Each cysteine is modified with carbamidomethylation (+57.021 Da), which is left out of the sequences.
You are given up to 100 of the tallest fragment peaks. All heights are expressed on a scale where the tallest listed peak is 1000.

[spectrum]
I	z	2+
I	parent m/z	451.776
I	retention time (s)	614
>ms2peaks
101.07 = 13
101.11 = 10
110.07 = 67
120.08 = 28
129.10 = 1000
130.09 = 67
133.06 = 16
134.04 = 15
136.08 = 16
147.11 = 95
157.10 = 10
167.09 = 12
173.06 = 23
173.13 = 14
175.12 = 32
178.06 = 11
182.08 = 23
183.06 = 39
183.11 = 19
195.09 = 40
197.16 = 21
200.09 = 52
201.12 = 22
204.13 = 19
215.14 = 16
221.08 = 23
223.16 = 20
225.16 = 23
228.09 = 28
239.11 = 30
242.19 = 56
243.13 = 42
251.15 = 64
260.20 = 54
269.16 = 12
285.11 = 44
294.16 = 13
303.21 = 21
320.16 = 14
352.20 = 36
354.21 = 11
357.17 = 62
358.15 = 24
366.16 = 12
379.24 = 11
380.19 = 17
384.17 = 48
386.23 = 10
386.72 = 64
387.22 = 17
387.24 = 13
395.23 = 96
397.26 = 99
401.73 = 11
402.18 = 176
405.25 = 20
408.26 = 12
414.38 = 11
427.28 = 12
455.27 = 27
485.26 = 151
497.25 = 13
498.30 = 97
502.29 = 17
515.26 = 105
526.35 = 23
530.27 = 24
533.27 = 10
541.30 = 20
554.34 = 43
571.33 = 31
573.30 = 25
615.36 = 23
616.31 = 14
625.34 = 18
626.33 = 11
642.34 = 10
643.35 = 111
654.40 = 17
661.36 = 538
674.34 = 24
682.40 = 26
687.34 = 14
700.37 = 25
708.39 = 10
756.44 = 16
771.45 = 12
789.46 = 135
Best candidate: LKYTHLK
Assignment confidence: 99%
Modified residues: none; Monoisotopic mass: 901.5385 Da; Bonds covered: 6 of 6; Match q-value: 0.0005; Source protein: Selenoprotein P (SELENOP, P49908); Species: Homo sapiens; Observed mass: 901.537 Da; Order taken from the database: none
Explained peaks: {"129.10": "y1-H2O", "661.36": "y5", "402.18": "int YTH", "789.46": "y6", "643.35": "b5", "515.26": "int YTHL", "397.26": "y3", "498.30": "y4", "395.23": "y6^2", "147.11": "y1", "130.09": "y1-NH3", "110.07": "imm H", "386.72": "y6-NH3^2", "242.19": "b2", "260.20": "y2", "384.17": "int YTH-H2O", "352.20": "int THL", "530.27": "int KYTH", "225.16": "b2-NH3", "615.36": "a5", "405.25": "b3", "625.34": "b5-H2O", "136.08": "imm Y", "756.44": "b6", "387.24": "b3-H2O", "771.45": "y6-H2O", "379.24": "y3-H2O", "626.33": "b5-NH3", "101.11": "imm K", "386.23": "y6-H2O^2"}

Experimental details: Taxon: Homo sapiens. The sample: material: right atrium biopsy; clinical group: mitral valve regurgitation; fraction: 4. Proteolysis: trypsin. Instrument and fragmentation method: Q Exactive, HCD.